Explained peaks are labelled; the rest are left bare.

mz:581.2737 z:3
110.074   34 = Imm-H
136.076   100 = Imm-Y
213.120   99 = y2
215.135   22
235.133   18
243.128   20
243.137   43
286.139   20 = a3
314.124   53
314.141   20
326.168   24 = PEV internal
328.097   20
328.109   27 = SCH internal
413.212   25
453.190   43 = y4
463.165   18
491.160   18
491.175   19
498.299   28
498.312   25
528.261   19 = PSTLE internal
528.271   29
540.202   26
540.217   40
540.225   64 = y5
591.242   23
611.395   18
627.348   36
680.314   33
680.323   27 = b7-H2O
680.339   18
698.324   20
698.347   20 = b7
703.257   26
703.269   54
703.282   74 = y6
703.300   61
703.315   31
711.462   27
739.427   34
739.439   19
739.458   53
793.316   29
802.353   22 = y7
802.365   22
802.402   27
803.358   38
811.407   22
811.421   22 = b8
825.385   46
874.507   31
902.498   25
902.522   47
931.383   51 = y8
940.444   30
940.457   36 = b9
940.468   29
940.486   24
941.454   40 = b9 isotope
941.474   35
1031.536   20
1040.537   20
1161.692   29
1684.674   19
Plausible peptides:
  SPEVPSTLEVYSCHPP (confidence 0.90)
Modified residues: none | Calculated monoisotopic mass: 1740.8029 Da | Mass error: -2.1 ppm | Cleavages seen: 7 of 15 | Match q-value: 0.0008 | Species: Homo sapiens | Precursor neutral mass: 1740.799 Da | Order taken from the database: S1-T7, C13-H14

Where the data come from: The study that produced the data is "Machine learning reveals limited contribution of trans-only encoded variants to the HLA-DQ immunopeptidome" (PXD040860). Sample source (organism): Homo sapiens. Sample conditions: run type: fraction series; strain: IHW09052; material: HLA-homozygous B lymphoblastoid cells; medium: RPMI with 15% fetal bovine serum and sodium pyruvate; extract: HLA-DQ-bound peptides (SPVL3 antibody affinity eluate); fraction: RP-HPLC fraction 22. Digestion enzyme: none used. For these measurements the instrument was TripleTOF 5600.